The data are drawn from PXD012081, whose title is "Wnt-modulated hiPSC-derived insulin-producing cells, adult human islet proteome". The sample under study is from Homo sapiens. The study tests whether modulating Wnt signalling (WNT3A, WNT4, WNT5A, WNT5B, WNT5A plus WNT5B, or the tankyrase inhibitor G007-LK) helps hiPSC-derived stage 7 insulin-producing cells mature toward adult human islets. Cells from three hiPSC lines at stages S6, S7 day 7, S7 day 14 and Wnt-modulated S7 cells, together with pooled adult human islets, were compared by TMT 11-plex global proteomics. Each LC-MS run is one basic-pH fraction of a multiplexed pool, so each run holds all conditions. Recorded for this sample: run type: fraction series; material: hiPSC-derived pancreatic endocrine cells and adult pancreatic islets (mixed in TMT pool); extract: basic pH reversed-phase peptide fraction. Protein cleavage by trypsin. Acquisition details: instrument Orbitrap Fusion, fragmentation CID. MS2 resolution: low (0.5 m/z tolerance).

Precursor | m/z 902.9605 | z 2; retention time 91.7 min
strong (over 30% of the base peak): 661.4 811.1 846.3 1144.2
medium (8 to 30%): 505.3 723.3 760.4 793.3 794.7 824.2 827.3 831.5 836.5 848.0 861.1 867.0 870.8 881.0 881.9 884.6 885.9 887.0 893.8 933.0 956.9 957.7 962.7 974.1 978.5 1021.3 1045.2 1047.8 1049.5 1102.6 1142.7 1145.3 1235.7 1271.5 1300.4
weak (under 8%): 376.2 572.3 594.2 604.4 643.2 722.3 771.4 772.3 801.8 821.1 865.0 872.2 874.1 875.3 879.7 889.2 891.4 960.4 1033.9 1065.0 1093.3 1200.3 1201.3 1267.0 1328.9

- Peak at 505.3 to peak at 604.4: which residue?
  Taking the difference yields 99.1, in agreement with valine (V), residue mass 99.1.

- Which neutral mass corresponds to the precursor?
  The value is 1803.906 Da, the product of (m/z − 1.00728) and 2.

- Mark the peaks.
  376.2 y(1), 505.3 y(2), 604.4 y(3), 661.4 y(4), 760.4 y(5), 831.5 y(6), 978.5 y(7), 1049.5 y(8), 811.1 y(13)(2+), 846.3 y(14)(2+), 827.3 b(8), 1300.4 b(13), 893.8 p-H2O(2+)

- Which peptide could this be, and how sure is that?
  [Acetyl]-AAPC[Carbamidomethyl]EGQAFAVGVEK[TMT6plex], 0.99